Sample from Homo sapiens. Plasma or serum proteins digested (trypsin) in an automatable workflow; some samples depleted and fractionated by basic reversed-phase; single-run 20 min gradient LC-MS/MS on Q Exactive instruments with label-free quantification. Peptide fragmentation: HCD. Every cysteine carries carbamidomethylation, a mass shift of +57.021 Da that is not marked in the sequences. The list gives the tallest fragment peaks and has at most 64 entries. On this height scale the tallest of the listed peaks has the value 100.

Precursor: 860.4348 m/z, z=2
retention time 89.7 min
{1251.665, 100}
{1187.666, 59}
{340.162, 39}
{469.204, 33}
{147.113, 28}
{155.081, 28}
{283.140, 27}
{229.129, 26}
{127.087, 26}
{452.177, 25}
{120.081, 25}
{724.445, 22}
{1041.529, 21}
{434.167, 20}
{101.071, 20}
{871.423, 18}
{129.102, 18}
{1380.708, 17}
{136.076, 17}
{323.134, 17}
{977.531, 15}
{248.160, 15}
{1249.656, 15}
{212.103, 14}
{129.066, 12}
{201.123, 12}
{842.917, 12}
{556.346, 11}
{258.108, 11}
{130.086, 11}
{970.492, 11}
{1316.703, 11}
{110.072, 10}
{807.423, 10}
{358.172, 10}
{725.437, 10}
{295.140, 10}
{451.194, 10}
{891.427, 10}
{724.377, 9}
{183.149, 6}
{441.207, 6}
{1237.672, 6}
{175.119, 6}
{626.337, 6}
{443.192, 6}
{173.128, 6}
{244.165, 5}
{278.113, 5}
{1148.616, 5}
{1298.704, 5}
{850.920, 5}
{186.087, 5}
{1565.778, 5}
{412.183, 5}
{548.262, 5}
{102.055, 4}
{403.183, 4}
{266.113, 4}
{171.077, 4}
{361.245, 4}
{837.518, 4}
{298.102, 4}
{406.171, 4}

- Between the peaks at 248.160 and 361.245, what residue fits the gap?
  The gap amounts to 113.085; the matching residue is leucine or isoleucine (L/I) at residue mass 113.084.

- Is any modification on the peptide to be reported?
  Yes. To be listed: oxidation on M10.

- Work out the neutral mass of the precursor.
  1718.855 Da, where the mass equals 2 times (m/z − 1.00728).

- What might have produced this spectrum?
  GPGQEPIAVM[Oxidation]TFDLTK
Assignment confidence: 0.99
Alternative assignments: none found

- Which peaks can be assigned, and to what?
  101.071	immonium Q
102.055	immonium E
120.081	immonium F
127.087	a2
129.102	y1-H2O
130.086	y1-NH3
147.113	y1
155.081	b2
186.087	int. GQ
212.103	b3
248.160	y2
258.108	int. QE
283.140	int. PGQ
323.134	b4-NH3
340.162	b4
361.245	y3
412.183	int. PGQE
441.207	a5
451.194	b5-H2O
452.177	b5-NH3
469.204	b5
626.337	y11++
807.423	y7-CH4SO
871.423	y7
970.492	y8
977.531	y9-CH4SO
1041.529	y9
1187.666	y11-CH4SO
1251.665	y11
1316.703	y12-CH4SO
1380.708	y12
1565.778	y14

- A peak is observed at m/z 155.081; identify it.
  It is b2 at m/z 155.081: the first 2 residues (GP), charge 1+.

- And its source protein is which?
  Sex hormone-binding globulin (SHBG, P04278), residues 50 to 65.

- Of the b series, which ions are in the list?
  b2, b3, b4 and b5.

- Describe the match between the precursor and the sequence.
  The calculated value is m/z 860.4347, and the resulting error is +0.1 ppm.